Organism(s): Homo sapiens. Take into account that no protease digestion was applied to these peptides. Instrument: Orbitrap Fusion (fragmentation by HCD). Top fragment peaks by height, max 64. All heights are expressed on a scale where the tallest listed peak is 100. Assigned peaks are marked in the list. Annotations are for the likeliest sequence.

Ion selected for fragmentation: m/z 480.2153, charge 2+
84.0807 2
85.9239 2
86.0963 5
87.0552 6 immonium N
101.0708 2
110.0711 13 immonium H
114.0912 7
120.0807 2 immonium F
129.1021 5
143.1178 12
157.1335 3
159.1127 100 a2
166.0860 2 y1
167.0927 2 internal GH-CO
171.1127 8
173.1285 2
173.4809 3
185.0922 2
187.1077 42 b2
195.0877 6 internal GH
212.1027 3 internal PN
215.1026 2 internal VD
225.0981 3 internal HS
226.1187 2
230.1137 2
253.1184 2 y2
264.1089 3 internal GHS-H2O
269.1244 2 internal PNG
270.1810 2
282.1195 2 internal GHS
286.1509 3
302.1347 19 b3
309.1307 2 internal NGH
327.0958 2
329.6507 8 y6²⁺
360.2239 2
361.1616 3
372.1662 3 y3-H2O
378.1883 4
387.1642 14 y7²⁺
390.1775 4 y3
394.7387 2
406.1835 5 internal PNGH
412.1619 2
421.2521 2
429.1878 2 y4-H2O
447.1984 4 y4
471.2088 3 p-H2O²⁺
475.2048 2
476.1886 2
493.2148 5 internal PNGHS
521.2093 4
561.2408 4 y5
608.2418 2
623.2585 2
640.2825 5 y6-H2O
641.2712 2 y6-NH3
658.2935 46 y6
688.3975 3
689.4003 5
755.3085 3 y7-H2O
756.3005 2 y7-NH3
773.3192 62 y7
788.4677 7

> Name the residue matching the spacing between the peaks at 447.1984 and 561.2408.
The gap comes to 114.0424. The residue that fits is asparagine (N), residue mass 114.0429.

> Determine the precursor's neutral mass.
(m/z − 1.00728) × 2 = 958.416 Da.

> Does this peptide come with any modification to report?
None to report.

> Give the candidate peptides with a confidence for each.
SVDPNGHSF
Certainty: very high, 99%
Not ruled out: none

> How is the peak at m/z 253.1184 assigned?
m/z: 253.1184 | Ion: y2 | Description: the last 2 residues (SF), charge 1+

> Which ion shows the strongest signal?
The peak at m/z 159.1127 belongs to a2, i.e. the first 2 residues (SV), charge 1+, minus CO.